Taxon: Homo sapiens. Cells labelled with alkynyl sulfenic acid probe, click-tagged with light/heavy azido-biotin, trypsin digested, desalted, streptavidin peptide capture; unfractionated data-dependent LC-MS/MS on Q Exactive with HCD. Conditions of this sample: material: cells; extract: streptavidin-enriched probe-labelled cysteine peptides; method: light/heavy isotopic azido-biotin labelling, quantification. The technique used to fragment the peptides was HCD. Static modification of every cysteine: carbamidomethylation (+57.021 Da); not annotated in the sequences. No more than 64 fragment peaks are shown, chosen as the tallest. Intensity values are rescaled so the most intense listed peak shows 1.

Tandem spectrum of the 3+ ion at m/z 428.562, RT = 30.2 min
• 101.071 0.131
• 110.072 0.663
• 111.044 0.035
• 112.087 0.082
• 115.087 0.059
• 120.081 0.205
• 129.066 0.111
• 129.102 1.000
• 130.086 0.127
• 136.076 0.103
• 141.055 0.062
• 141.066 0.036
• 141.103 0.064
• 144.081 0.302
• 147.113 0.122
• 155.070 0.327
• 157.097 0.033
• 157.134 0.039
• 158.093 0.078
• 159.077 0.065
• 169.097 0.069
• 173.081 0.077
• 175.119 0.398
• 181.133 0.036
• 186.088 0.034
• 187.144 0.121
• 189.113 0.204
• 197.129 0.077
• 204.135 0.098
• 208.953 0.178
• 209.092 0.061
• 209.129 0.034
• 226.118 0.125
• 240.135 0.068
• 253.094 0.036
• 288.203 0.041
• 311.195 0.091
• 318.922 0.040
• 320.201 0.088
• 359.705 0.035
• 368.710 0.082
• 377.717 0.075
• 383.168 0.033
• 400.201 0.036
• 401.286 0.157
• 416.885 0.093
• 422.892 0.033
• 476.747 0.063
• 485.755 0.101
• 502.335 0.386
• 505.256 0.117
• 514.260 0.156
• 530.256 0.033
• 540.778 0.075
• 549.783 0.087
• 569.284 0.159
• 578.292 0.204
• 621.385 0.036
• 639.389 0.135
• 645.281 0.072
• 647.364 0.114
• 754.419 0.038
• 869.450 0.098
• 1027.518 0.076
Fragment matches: 175.119 [y1] | 288.203 [y2] | 401.286 [y3] | 502.335 [y4] | 639.389 [y5] | 320.201 [y5(2+)] | 754.419 [y6] | 377.717 [y6(2+)] | 869.450 [y7] | 485.755 [y8(2+)] | 1027.518 [y9] | 514.260 [y9(2+)] | 549.783 [y10(2+)] | 578.292 [y11(2+)] | 530.256 [b6] | 645.281 [b7] | 158.093 [y1-NH3] | 621.385 [y5-H2O] | 311.195 [y5-H2O(2+)] | 368.710 [y6-H2O(2+)] | 476.747 [y8-H2O(2+)] | 505.256 [y9-H2O(2+)] | 540.778 [y10-H2O(2+)] | 569.284 [y11-H2O(2+)] | 169.097 [b2-NH3] | 240.135 [b3-NH3] | 120.081 [b3-H2O(2+)] | 383.168 [b8-NH3(2+)] | 422.892 [prec-NH3(3+)] | 101.071 [GA-CO internal] | 129.066 [GA internal] | 141.066 [GT-H2O internal] | 159.077 [GT internal] | 186.088 [GAG internal] | 253.094 [DH internal] | 110.072 [imm(H)] | 112.087 [imm(R-NH3)]
Possible identities:
1. KGAGTDDHTLIR, probability 99%
Formula: C53H90N18O19; Monoisotopic mass: 1282.6630 Da; Source protein: Annexin A5 (ANXA5, P08758); Protein positions: 260-271; Precursor neutral mass: 1282.664 Da; Order taken from the database: none